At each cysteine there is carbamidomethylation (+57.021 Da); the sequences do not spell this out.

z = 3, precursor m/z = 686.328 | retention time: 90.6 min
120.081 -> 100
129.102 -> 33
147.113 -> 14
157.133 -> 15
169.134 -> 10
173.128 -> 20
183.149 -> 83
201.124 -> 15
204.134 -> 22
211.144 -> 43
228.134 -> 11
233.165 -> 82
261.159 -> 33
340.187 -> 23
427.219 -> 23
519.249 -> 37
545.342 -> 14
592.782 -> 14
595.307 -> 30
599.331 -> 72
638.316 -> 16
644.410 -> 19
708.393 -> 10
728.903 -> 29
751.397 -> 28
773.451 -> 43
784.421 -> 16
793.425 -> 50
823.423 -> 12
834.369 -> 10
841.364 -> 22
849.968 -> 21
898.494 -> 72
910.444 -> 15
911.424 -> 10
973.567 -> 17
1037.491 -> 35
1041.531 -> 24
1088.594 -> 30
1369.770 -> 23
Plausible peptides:
1) MKPDADADFDSLLDAAAYK, tentative
Neutral mass: 2055.962 Da
Explained peaks: 120.081 imm. F | 129.102 y1-H2O | 147.113 y1 | 638.316 y6 | 751.397 y7
Probable second peptide in the scan: IFPIESPAIDSIEVNKVGK (3+), giving 204.134 y2 | 261.159 b2 | 545.342 y5 | 644.410 y6 | 773.451 y7 | 784.421 b7 | 973.567 y9 | 1088.594 y10 | 1369.770 y13

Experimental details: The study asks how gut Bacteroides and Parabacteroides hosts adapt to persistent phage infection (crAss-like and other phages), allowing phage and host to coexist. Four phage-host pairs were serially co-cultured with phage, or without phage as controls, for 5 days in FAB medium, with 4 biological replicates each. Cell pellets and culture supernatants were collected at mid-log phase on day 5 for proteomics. Digestion: trypsin. Note that the data were acquired on Orbitrap Exploris 480 with HCD fragmentation.